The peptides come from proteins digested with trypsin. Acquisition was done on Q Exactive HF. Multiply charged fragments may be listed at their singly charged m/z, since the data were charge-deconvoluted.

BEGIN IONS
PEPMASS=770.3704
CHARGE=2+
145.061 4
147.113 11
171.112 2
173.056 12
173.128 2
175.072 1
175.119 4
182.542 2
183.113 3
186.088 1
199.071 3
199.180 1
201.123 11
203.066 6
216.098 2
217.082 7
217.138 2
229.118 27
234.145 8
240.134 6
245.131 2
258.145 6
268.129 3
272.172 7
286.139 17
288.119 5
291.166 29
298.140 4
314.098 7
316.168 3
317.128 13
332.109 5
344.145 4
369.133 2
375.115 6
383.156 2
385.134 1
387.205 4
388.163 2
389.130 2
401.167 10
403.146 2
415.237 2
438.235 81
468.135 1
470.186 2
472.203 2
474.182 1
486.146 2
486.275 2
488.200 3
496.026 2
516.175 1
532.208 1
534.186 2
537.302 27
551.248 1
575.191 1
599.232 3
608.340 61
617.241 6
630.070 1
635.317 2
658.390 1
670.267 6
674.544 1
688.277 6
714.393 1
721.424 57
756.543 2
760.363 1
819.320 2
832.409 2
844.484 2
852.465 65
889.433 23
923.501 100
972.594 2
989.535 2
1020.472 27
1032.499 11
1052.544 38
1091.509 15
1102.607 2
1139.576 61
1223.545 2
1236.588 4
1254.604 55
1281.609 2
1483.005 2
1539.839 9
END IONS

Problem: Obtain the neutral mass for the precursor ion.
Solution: 1538.726 Da, which is the difference m/z − 1.00728 multiplied by 2.

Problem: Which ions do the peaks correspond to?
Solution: a2 = 145.061, y1 = 147.113, internal-AV = 171.112, b2 = 173.056, internal-DS-CO = 175.072, internal-SE-H2O = 199.071, internal-DL-CO = 201.123, internal-DS = 203.066, internal-SE = 217.082, internal-MI-CO = 217.138, internal-DL = 229.118, y2 = 234.145, internal-MI = 245.131, a3 = 258.145, b3-H2O = 268.129, b3 = 286.139, internal-SEA = 288.119, y3 = 291.166, internal-DSE-H2O = 314.098, internal-AMI = 316.168, internal-DSE = 332.109, internal-DLD = 344.145, b4-H2O = 383.156, internal-AMIA = 387.205, b4 = 401.167, internal-DSEA = 403.146, internal-MIAV = 415.237, y4 = 438.235, b5-H2O = 470.186, b5 = 488.200, y5 = 537.302, b6-H2O = 599.232, y6 = 608.340, b6 = 617.241, b7-H2O = 670.267, b7 = 688.277, y7 = 721.424, b8 = 819.320, y8 = 852.465, y9 = 923.501, y10 = 1052.544, y11 = 1139.576, y12-H2O = 1236.588, y12 = 1254.604

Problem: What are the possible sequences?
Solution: GDLDSEAMIAVFGSK
Chance of being right: 0.99